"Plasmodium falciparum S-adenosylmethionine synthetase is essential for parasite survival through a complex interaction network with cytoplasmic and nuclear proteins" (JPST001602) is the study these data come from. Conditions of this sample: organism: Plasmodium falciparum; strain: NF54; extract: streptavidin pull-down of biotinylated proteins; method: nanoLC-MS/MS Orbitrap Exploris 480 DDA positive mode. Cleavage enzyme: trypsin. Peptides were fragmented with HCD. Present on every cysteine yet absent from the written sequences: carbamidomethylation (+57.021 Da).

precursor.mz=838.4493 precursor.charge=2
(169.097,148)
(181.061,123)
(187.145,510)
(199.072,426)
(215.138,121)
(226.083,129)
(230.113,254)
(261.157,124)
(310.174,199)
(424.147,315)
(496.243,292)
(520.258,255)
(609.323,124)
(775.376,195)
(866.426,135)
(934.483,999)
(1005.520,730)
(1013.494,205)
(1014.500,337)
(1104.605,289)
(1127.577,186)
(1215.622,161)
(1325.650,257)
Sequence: TITQQVAPGFIMQNK (fairly confident)
Modified residues: none
Precursor error: +4.6 ppm
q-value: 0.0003
Neutral mass: 1674.884 Da
Interpreted peaks:
- y2, 261.157
- y4, 520.258
- y8, 934.483
- y9, 1005.520
- y10, 1104.605
- b2, 215.138
- y11-NH3, 1215.622
- a2, 187.145
- internal AP, 169.097
- internal TQ, 230.113